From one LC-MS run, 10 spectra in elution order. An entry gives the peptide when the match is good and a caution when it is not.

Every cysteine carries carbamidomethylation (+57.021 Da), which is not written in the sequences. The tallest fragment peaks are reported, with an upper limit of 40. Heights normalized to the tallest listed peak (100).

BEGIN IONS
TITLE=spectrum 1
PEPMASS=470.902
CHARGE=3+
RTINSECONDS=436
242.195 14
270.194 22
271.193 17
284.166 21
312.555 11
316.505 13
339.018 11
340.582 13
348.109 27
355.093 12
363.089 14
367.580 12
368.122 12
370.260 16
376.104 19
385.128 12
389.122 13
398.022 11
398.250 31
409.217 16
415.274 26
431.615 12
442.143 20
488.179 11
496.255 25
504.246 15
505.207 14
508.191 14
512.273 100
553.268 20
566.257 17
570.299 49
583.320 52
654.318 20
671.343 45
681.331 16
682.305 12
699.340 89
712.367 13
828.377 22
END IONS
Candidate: RLQDGEEAEVHK
Assignment confidence: 0.99
Order taken from the database: R1-L2, D4-G5, E9-V10, H11-K12
Fragment matches:
- 242.195: a2
- 270.194: b2
- 284.166: y2
- 370.260: a3
- 398.250: b3
- 496.255: b4-NH3
- 512.273: y4
- 553.268: b5-NH3
- 570.299: b5
- 583.320: y5
- 671.343: a6
- 681.331: b6-H2O
- 682.305: b6-NH3
- 699.340: b6
- 712.367: y6
- 828.377: b7

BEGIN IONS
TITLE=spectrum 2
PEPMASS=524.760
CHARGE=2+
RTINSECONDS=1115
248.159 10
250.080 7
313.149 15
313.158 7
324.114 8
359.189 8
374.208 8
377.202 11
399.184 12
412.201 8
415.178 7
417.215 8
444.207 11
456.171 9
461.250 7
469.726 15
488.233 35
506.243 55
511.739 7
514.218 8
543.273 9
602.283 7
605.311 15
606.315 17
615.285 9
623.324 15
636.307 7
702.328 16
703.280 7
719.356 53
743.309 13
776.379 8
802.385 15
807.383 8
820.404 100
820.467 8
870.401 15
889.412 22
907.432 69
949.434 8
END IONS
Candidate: VETNVEETK
Assignment confidence: 0.99
Order taken from the database: T8-K9
Fragment matches:
- 248.159: y2
- 359.189: y3-H2O
- 377.202: y3
- 444.207: b4
- 488.233: y4-H2O
- 506.243: y4
- 543.273: b5
- 605.311: y5
- 702.328: y6-NH3
- 719.356: y6
- 802.385: y7-H2O
- 820.404: y7
- 949.434: y8

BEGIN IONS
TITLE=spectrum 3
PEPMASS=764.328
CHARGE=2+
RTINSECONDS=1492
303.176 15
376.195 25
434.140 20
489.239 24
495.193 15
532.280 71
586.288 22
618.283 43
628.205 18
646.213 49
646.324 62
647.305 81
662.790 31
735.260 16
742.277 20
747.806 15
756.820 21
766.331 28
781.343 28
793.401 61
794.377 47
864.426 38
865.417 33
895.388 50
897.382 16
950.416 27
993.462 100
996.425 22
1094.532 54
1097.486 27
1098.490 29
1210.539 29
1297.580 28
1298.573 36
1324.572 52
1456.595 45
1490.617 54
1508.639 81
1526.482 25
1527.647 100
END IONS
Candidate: ACSDTEAFNGVSNR
Assignment confidence: 0.99
Order taken from the database: C2-D4, G10-V11, S12-R14
Fragment matches:
- 376.195: y3
- 434.140: b4
- 532.280: y5
- 646.213: b6-H2O
- 646.324: y6
- 735.260: b7
- 793.401: y7
- 864.426: y8
- 993.462: y9
- 1094.532: y10
- 1456.595: y13
- 1527.647: precursor

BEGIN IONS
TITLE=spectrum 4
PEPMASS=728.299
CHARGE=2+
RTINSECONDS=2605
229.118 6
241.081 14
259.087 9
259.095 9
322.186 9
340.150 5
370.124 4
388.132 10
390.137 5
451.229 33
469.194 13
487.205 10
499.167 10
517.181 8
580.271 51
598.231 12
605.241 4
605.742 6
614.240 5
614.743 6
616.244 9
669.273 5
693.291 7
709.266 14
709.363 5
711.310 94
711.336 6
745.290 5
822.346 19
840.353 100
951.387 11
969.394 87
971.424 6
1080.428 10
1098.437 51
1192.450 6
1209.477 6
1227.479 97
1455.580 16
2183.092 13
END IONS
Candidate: EVEEEEMEEFR
Assignment confidence: 0.99
Order taken from the database: E1-V2, F10-R11
Fragment matches:
- 229.118: b2
- 322.186: y2
- 340.150: b3-H2O
- 370.124: internal EEE-H2O
- 388.132: internal EEE
- 451.229: y3
- 469.194: b4-H2O
- 487.205: b4
- 580.271: y4
- 598.231: b5-H2O
- 605.241: y9-H2O^2+
- 614.240: y9^2+
- 614.743: y9^2+ M+1
- 616.244: b5
- 711.310: y5
- 745.290: b6
- 822.346: y6-H2O
- 840.353: y6
- 951.387: y7-H2O
- 969.394: y7
- 1080.428: y8-H2O
- 1098.437: y8
- 1209.477: y9-H2O
- 1227.479: y9
- 1455.580: precursor

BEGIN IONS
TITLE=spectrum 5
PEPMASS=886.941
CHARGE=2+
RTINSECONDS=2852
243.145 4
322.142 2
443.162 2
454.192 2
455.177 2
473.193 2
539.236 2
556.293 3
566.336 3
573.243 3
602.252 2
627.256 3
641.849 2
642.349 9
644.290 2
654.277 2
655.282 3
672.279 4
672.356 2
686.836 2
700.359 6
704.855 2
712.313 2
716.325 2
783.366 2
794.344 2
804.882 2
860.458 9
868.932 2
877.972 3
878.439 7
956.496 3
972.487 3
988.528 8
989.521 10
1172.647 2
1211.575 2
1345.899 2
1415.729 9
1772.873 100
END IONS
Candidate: EEVDQAIQSAHAAYLK
Assignment confidence: 0.90
Order taken from the database: E1-V3, S9-K16
Fragment matches:
- 455.177: b4-H2O
- 473.193: b4
- 641.849: y12-H2O^2+
- 642.349: y12-NH3^2+
- 644.290: a6
- 654.277: b6-H2O
- 672.279: b6
- 804.882: b15-H2O^2+
- 860.458: y8
- 878.439: precursor-NH3^2+
- 988.528: y9
- 1172.647: y11
- 1415.729: y13

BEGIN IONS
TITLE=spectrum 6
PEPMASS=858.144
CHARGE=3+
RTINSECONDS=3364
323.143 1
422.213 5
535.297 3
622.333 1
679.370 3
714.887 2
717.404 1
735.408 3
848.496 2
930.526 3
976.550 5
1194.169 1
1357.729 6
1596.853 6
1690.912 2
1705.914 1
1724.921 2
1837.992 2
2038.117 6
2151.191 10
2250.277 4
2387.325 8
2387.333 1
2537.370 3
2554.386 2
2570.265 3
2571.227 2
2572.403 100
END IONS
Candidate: GQHVLSLIQPAAPDSKPSSSLAIQK
Assignment confidence: 0.90
Order taken from the database: G1-Q2, P10-A11, P13-K16, P17-K25
Fragment matches:
- 323.143: b3
- 422.213: b4
- 535.297: b5
- 622.333: b6
- 679.370: y13^2+
- 714.887: y14^2+
- 717.404: b7-H2O
- 735.408: b7
- 848.496: b8
- 930.526: y9
- 976.550: b9
- 1194.169: y23^2+
- 1357.729: y13
- 1596.853: y16
- 1724.921: y17
- 1837.992: y18
- 2038.117: y20
- 2151.191: y21
- 2250.277: y22
- 2387.333: y23
- 2572.403: precursor

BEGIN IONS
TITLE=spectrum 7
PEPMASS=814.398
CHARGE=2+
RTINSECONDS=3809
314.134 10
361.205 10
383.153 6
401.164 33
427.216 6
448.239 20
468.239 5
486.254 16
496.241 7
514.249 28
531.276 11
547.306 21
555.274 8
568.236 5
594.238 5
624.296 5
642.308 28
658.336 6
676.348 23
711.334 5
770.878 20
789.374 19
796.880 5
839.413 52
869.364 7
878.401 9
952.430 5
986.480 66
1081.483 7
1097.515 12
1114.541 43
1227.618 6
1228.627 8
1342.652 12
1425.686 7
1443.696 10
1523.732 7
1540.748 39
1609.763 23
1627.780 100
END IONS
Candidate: SPTDLQFYEVSDVK
Assignment confidence: 0.99
Order taken from the database: D12-K14
Fragment matches:
- 314.134: internal PTD
- 361.205: y3
- 383.153: b4-H2O
- 401.164: b4
- 427.216: internal PTDL
- 448.239: y4
- 486.254: a5
- 496.241: b5-H2O
- 514.249: b5
- 547.306: y5
- 555.274: internal PTDLQ
- 568.236: internal QFYE
- 624.296: b6-H2O
- 642.308: b6
- 658.336: y6-H2O
- 676.348: y6
- 770.878: y13^2+
- 789.374: b7
- 839.413: y7
- 952.430: b8
- 986.480: y8
- 1081.483: b9
- 1097.515: y9-NH3
- 1114.541: y9
- 1227.618: y10
- 1228.627: y10 M+1
- 1342.652: y11
- 1425.686: y12-H2O
- 1443.696: y12
- 1523.732: y13-NH3
- 1540.748: y13
- 1627.780: precursor

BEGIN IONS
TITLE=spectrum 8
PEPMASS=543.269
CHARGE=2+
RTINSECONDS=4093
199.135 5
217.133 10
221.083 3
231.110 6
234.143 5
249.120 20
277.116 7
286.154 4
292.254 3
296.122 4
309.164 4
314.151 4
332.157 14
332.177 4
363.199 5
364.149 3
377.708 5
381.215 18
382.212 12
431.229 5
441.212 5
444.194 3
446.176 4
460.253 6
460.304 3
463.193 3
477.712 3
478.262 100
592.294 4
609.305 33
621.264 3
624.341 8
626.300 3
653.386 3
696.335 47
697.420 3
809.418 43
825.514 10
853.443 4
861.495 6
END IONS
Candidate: EFLSMPFSK
Assignment confidence: 0.99
Order taken from the database: E1-F2, S8-K9
Fragment matches:
- 234.143: y2
- 249.120: a2
- 277.116: b2
- 314.151: internal PFS-H2O
- 332.157: internal PFS
- 363.199: y3-H2O
- 381.215: y3
- 460.253: y4-H2O
- 478.262: y4
- 609.305: y5
- 696.335: y6
- 809.418: y7

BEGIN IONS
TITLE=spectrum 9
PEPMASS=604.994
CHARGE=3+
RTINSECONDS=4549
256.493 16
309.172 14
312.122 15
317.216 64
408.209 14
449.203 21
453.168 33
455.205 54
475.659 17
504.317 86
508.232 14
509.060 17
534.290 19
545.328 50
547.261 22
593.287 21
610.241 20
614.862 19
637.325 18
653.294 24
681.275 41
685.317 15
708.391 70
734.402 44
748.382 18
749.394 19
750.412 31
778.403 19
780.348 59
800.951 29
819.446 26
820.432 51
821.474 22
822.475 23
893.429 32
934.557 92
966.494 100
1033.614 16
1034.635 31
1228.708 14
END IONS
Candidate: VDLEEGHVIIYLDGLK
Assignment confidence: 0.45
Not ruled out: VDLEEGHVIIYIDGLK [0.45]
Fragment matches (first sequence):
- 317.216: y3
- 449.203: internal YLDG
- 453.168: internal EEGH
- 545.328: y5
- 708.391: y6
- 734.402: y13-H2O^2+
- 780.348: b7
- 821.474: y7
- 822.475: y7 M+1
- 934.557: y8
- 1033.614: y9

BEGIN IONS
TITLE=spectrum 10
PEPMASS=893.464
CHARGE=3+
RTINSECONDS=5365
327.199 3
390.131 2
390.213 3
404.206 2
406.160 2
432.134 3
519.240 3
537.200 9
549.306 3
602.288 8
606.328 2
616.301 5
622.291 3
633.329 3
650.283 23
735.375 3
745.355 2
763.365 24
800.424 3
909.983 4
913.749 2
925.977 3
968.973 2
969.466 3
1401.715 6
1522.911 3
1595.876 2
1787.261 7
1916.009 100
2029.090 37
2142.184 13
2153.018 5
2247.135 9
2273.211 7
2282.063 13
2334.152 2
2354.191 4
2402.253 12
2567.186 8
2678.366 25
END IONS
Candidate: FEEMILPPEPKPVEELVVPDWGK
Assignment confidence: 0.90
Order taken from the database: F1-E2, P8-L16, P19-D20, W21-K23
Fragment matches:
- 390.131: internal EEM
- 390.213: y3
- 406.160: b3
- 537.200: b4
- 602.288: y5
- 622.291: a5
- 650.283: b5
- 735.375: a6
- 745.355: b6-H2O
- 763.365: b6
- 800.424: y7
- 909.983: y16^2+
- 1916.009: y17
- 2029.090: y18
- 2142.184: y19
- 2273.211: y20
- 2402.253: y21
- 2678.366: precursor

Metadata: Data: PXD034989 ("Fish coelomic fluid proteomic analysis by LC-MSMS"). The proteins were cleaved with trypsin. Acquired on timsTOF Pro.